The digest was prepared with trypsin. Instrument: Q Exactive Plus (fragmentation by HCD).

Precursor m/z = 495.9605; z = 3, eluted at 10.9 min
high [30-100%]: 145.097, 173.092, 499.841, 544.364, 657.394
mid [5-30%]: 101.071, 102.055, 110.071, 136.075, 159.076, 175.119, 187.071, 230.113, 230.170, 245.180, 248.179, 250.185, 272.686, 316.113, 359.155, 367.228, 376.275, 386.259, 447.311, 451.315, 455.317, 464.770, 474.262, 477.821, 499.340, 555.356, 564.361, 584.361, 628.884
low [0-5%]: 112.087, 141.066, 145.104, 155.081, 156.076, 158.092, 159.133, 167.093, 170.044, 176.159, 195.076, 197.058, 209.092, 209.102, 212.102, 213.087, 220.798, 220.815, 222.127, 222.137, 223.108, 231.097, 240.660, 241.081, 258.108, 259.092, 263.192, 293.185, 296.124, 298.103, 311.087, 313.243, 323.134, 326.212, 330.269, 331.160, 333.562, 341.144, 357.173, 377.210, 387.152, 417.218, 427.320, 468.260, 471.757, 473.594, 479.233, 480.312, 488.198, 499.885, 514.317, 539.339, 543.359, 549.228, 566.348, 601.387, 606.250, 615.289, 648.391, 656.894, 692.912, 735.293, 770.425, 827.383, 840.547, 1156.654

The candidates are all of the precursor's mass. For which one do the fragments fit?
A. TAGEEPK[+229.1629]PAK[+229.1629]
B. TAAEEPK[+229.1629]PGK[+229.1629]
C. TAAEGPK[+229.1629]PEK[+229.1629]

Selected: A, TAGEEPK[+229.1629]PAK[+229.1629]. b and y ions matched to peaks: 15 for A, 4 for B and 5 for C.

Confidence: 0.99
Annotation: 376.28 y1 | 447.31 y2 | 544.36 y3 | 272.69 y3++ | 451.32 y4++ | 499.84 y5++ | 564.36 y6++ | 628.88 y7++ | 657.39 y8++ | 692.91 y9++ | 173.09 b2 | 230.11 b3 | 359.16 b4 | 488.20 b5 | 471.76 b7++ | 555.36 y6-H2O++ | 648.39 y8-H2O++ | 155.08 b2-H2O | 212.10 b3-H2O | 341.14 b4-H2O | 145.10 a2 | 331.16 a4 | 159.08 internal-GE-CO | 187.07 internal-GE | 231.10 internal-EE-CO | 241.08 internal-EE-H2O | 258.11 internal-AGE | 259.09 internal-EE | 298.10 internal-GEE-H2O | 316.11 internal-GEE | 387.15 internal-AGEE | 427.32 internal-PK[+229.1629]-CO | 455.32 internal-PK[+229.1629] | 566.35 internal-EPK[+229.1629]-H2O | 584.36 internal-EPK[+229.1629] | 102.06 Imm-E | 230.17 cleaved tag